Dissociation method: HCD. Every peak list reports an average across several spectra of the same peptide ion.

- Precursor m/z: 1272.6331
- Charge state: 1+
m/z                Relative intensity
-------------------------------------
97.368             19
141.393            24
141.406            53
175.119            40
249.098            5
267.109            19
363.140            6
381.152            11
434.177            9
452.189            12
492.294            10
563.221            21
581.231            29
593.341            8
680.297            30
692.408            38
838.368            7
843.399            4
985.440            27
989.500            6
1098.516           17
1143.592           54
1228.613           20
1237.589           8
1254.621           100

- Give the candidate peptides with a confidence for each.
  EHNAEVTGFIR
Certainty: 0.99

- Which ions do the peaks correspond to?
  y1+	175.119
b2+	267.109
b3+	381.152
b4+	452.189
y4+	492.294
b5-H2O+	563.221
b5+	581.231
y5+	593.341
b6+	680.297
y6+	692.408
b8+	838.368
b9+	985.440
y9-NH3+	989.500
b10+	1098.516
y10+	1143.592
p-H2O+	1254.621

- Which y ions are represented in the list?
  y1, y4, y5, y6 and y10.

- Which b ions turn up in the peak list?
  b2, b3, b4, b5, b6, b8, b9 and b10.

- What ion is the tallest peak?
  The peak at m/z 1254.621 is the ion p-H2O+, which here means the whole peptide after loss of water.